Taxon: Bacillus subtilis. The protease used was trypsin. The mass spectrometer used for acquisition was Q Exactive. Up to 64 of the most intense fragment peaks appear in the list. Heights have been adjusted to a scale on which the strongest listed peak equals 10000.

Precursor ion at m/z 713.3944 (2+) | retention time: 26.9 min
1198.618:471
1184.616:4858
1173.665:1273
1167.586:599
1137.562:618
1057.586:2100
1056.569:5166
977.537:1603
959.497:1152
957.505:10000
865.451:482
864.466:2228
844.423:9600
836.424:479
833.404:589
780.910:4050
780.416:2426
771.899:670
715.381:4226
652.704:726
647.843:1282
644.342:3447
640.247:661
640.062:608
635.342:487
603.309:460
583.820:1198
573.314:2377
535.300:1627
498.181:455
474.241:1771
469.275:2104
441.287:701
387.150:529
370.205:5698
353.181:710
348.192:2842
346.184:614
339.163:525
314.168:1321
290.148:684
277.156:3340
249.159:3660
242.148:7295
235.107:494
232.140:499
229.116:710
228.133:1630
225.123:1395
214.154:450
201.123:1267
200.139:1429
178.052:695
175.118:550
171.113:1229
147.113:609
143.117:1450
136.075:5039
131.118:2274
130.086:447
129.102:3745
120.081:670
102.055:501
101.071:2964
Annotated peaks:
101.071 → imm. Q
102.055 → imm. E
143.117 → int. AV-CO
171.113 → int. AV
175.118 → y1
200.139 → int. QV-CO
214.154 → a2
225.123 → b2-NH3
228.133 → int. QV
232.140 → y2
242.148 → b2
314.168 → y6-NH3²⁺
346.184 → y3
353.181 → b3-NH3
370.205 → b3
469.275 → b4
474.241 → y4
573.314 → y5
583.820 → y11-H2O²⁺
644.342 → y6
647.843 → y12-H2O²⁺
715.381 → y7
844.423 → y8
957.505 → y9
1056.569 → y10
1184.616 → y11
Candidate: LQQVIEAAVQNGR, almost certain, 99%
Modified residues: none | Precursor mass error: +0.5 ppm | Share of listed intensity explained: 59% | Cleavages seen: 11 of 12 | Protein match: Ribonuclease J1 (rnjA, Q45493) | Protein positions: 238-250 | Order taken from the database: L1-Q2